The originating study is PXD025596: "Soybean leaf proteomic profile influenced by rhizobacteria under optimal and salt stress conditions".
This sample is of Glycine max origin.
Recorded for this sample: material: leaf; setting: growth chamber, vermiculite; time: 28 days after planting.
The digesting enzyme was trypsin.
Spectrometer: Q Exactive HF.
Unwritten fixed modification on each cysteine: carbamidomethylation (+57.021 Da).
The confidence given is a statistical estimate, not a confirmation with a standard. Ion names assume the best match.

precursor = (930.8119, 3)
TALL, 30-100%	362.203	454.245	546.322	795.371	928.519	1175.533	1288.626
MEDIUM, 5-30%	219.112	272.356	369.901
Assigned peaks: 219.11 b2, 362.20 y4, 454.25 internal PVWA, 546.32 y6, 928.52 y9
Interpretation: AFADAVPSWDNIVIAYEPVWAIGTGK, probability 60%
Precursor neutral mass: 2789.414 Da